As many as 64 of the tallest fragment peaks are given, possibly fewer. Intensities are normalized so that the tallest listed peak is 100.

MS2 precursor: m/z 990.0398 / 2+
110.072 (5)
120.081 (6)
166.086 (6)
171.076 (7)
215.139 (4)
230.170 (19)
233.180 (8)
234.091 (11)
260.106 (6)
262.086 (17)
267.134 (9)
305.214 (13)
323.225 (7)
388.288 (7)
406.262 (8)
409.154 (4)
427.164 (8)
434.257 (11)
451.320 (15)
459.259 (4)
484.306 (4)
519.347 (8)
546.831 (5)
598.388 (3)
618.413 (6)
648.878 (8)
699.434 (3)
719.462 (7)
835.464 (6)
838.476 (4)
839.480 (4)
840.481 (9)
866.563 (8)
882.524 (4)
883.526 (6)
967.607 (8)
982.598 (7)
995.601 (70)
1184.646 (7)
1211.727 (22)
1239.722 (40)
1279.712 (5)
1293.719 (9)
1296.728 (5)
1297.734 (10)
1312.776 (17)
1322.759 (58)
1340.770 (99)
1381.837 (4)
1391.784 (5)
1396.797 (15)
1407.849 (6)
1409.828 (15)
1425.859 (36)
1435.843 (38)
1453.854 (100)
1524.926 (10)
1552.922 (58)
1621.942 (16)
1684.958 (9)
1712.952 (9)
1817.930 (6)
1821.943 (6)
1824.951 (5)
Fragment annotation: y(1) +F 166.086, y(2) +T 267.134, y(3) +C[+57.0215] 427.164, b(1) +[+304.2071]-E 434.257, b(2) +K[+304.2071] 866.563, b(3) +E 995.601, b(5) +PF 1239.722, b(6) +T 1340.770, b(7) +L 1453.854, b(8) +V 1552.922, b(9) +C[+57.0215] 1712.952, y(3)-H2O 409.154, b(6)-H2O 1322.759, b(7)-H2O 1435.843, a(1) 406.262, a(3) 967.607, a(5) 1211.727, a(6) 1312.776, a(7) 1425.859, a(8) 1524.926, a(9) 1684.958, internal-TL 215.139, internal-C[+57.0215]T-CO 234.091, internal-VC[+57.0215] 260.106, internal-C[+57.0215]T 262.086, internal-PFTL 459.259, imm(F) 120.081, tag ion 305.214
Rank 1: [+304.2071]-EK[+304.2071]EPFTLVC[+57.0215]TF, probability 0.99
Formula: C79[13C]14H145N15[15N]4O25S
Monoisotopic mass: 1978.0731 Da
Precursor error: -4.1 ppm
Backbone bonds with an ion: 9 of 10
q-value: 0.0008
Source protein: Myomesin-3 (MYOM3, A0A9F2N3M7)
Protein positions: 264-274
Neutral mass: 1978.065 Da
Cleavage: one end was not made by the enzyme
Residues the ladder does not order: P4-F5

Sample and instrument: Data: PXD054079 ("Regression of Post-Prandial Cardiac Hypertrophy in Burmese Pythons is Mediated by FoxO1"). Species sampled: Python bivittatus. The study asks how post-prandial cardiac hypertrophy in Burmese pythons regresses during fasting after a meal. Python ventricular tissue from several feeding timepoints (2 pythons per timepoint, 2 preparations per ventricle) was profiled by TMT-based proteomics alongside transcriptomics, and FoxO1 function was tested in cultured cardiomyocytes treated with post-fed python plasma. Sample conditions: material: heart ventricle tissue; mixed: pooled feeding timepoints (TMT multiplex). Proteolysis: trypsin. Instrument used: Q Exactive HF-X. Fragments with a clear isotope pattern were recalculated as singly charged ions.